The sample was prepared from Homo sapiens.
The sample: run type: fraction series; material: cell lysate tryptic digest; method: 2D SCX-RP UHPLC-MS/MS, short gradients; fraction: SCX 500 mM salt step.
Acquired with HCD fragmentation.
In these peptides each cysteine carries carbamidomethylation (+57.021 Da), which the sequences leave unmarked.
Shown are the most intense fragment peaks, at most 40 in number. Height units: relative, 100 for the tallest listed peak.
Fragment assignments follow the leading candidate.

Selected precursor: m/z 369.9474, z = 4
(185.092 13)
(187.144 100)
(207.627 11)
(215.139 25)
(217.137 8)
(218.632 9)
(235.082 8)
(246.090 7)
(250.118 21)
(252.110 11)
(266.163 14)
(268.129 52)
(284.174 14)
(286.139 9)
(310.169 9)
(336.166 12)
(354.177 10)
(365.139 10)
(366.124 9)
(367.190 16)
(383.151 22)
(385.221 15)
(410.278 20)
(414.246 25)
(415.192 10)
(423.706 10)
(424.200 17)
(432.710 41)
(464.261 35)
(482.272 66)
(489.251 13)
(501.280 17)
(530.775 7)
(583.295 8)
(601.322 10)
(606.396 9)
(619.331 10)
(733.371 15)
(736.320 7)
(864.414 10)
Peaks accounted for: a2+ at 187.144 | y4+ at 482.272 | int PST-H2O at 268.129 | y7++ at 432.710 | y4-H2O+ at 464.261 | b2+ at 215.139 | int MNH at 383.151 | y7-NH3++ at 424.200 | y6++ at 367.190 | y3+ at 385.221 | y6+ at 733.371 | y2+ at 284.174 | y2-H2O+ at 266.163 | int PS at 185.092 | y8++ at 489.251 | int HPT at 336.166 | int NH at 252.110 | y7+ at 864.414 | y5+ at 619.331 | y7-H2O++ at 423.706 | y5-H2O+ at 601.322 | y5++ at 310.169 | int PST at 286.139 | y10++ at 583.295 | int MN at 246.090 | y9-H2O++ at 530.775
Proposed peptides:
- TLPSTIMNHPTHK - 99%
Backbone bonds with an ion: 9 of 12; Protein: Glycylpeptide N-tetradecanoyltransferase 1 (NMT1, P30419); Protein's organism: Homo sapiens; Observed mass: 1475.760 Da; Order not shown by the fragments: T1-L2, S4-T5, H12-K13